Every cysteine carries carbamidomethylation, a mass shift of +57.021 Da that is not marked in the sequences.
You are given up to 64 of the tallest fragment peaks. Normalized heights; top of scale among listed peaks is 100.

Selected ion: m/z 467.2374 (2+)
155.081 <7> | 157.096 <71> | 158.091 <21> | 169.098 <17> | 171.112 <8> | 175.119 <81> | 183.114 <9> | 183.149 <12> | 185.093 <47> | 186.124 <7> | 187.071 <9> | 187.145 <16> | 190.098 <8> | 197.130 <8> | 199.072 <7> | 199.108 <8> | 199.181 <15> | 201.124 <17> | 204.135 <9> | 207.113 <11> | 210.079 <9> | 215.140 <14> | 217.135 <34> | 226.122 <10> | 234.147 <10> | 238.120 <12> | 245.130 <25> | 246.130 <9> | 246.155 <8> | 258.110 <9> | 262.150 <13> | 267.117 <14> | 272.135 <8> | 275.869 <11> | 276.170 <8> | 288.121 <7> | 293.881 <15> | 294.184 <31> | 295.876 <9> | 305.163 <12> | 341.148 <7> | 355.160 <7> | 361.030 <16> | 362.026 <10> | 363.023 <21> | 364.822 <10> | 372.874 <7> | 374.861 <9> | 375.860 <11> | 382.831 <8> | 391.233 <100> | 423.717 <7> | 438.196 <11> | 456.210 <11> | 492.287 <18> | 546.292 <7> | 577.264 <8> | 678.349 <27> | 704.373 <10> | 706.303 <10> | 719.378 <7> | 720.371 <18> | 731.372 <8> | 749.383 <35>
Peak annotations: y2 +FK (294.184), y3 +P (391.233), y4 +T (492.287), y6 +GE (678.349), y7 +A (749.383), y8^2 +P (423.717), b2 +SP (185.093), y2-H2O (276.170), y7-H2O (731.372), b3-H2O (238.120), a2 (157.096), PAG internal (226.122), AGE internal (258.110), GET internal (288.121), PAGE internal (355.160), PAGET internal (456.210)
Suggested sequence: SPAGETPFK, probability 0.99
Formula: C42H64N10O14 | Calculated monoisotopic mass: 932.4603 Da | Error: -0.1 ppm | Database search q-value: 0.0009 | Protein: Protein O-glucosyltransferase 3 (POGLUT3, Q7Z4H8) | Location: 65-73 | Protein's organism: Homo sapiens | Precursor neutral mass: 932.460 Da | Order taken from the database: G4-E5, F8-K9

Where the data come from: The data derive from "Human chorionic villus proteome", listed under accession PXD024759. The analysed material came from Homo sapiens. Sample details: material: chorionic villus. Protease for the digest: trypsin. Instrument of acquisition: Q Exactive.